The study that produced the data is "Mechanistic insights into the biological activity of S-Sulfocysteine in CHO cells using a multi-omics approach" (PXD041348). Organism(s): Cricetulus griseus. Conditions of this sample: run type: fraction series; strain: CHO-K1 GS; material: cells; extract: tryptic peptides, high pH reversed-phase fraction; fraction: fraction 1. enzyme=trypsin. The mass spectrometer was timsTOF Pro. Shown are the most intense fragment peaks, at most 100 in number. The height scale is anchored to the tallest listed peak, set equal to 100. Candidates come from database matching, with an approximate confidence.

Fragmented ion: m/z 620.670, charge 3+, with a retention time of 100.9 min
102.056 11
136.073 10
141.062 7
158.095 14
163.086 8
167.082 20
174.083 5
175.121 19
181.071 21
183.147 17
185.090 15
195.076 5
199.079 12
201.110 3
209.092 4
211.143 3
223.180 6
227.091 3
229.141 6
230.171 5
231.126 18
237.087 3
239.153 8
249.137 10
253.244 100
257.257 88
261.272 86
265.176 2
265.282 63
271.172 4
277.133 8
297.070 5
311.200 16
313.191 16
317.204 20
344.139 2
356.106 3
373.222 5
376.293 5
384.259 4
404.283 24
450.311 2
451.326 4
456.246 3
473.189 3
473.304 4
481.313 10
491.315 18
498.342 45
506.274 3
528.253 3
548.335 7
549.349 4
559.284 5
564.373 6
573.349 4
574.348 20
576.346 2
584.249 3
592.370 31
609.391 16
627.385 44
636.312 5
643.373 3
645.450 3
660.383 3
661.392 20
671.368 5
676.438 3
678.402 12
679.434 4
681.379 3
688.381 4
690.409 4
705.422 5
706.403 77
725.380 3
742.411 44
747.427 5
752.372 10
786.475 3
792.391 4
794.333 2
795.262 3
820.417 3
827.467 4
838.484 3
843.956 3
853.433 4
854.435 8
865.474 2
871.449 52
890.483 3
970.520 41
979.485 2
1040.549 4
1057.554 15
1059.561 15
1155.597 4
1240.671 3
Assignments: {"175.121": "y1 +R", "498.342": "y4 +PLL", "627.385": "y5 +E", "742.411": "y6 +D", "871.449": "y7 +E", "970.520": "y8 +V", "1057.554": "y9 +S", "404.283": "b1 +[TMTpro]-V", "491.315": "b2 +S", "592.370": "b3 +T", "706.403": "b4 +N", "890.483": "b6 +PS", "158.095": "y1-NH3", "271.172": "y2-NH3", "384.259": "y3-NH3", "481.313": "y4-NH3", "725.380": "y6-NH3", "853.433": "y7-H2O", "854.435": "y7-NH3", "473.304": "b2-H2O", "574.348": "b3-H2O", "376.293": "a1", "564.373": "a3", "473.189": "internal VEDE", "102.056": "immonium E"}
Peptide matches:
  [TMTpro]-VSTNPSVEDEPLLR	99%
Modified residues: a TMTpro tag on the N-terminus
Chemical formula: C74[13C]7H135N19[15N]2O28
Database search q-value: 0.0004
Taxon: Cricetulus griseus
Order taken from the database: P11-L13